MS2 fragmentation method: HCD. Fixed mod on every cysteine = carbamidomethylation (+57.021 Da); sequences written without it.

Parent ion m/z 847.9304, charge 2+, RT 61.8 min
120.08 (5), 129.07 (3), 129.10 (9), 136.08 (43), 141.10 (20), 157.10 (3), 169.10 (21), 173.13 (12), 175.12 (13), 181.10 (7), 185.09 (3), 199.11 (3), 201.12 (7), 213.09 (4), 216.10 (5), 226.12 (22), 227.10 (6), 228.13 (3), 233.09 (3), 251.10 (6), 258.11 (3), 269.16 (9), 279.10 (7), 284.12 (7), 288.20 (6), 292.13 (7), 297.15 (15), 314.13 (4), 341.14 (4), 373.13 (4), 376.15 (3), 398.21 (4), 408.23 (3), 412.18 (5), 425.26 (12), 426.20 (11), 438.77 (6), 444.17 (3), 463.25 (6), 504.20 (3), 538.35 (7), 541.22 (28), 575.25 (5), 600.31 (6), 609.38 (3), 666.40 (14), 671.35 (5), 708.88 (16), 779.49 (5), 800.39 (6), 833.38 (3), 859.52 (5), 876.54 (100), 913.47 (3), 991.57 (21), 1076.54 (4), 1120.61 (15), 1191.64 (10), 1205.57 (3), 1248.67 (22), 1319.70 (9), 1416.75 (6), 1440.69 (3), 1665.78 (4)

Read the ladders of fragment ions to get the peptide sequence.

The precursor ion (m/z 847.9304, charge 2+) has a neutral mass of 1693.846 Da.

y ions read from the C-terminal end; the starting point is water plus a proton (19.018):
y1 175.12: +156.10 = R
y2 288.20: +113.08 = L/I
y3 425.26: +137.06 = H
y4 538.35: +113.09 = L/I
y5 609.38: +71.03 = A
y6 666.40: +57.02 = G
y7 779.49: +113.09 = L/I
y8 876.54: +97.05 = P
y9 991.57: +115.03 = D
y10 1120.61: +129.04 = E
y11 1191.64: +71.03 = A
y12 1248.67: +57.03 = G
y13 1319.70: +71.03 = A
y14 1416.75: +97.05 = P
MH+ minus the last y ion: 278.10 = possibly D + Y, or F + M

b ions, from the N-terminus, starting at a proton (1.007):
b2 279.10: +278.09 = possibly D + Y, or F + M, or M + M(+15.99)
b3 376.15: +97.05 = P
b(n) 504.20: +128.05 = possibly Q, or A + G
b(n) 575.25: +71.05 = A

Reading, N- to C-terminus: (278.09 Da)PAGAEDPLGALHLR (unresolved stretches are given as masses). Leu and Ile weigh the same, so both are written L.

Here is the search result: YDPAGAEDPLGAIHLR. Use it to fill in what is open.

The gap of 278.09 is YD, calculated 278.090.
The peptide's calculated mass is 1693.842 Da.

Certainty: 99%
Ion assignments:
AG internal: 129.07
immonium Y: 136.08
PA-CO internal: 141.10
PA internal: 169.10
y1: 175.12
DP-CO internal: 185.09
DP internal: 213.09
PAG internal: 226.12
a2: 251.10
GAE internal: 258.11
b2: 279.10
DPA internal: 284.12
y2: 288.20
PAGA internal: 297.15
DPAG internal: 341.14
GAED internal: 373.13
b3: 376.15
y3-NH3: 408.23
y3: 425.26
PAGAE internal: 426.20
y8(2+): 438.77
b5: 504.20
y4: 538.35
PAGAED internal: 541.22
b6: 575.25
y5: 609.38
y6: 666.40
y14(2+): 708.88
y7: 779.49
y8-NH3: 859.52
y8: 876.54
y9: 991.57
y10: 1120.61
y11: 1191.64
y12: 1248.67
y13: 1319.70
y14: 1416.75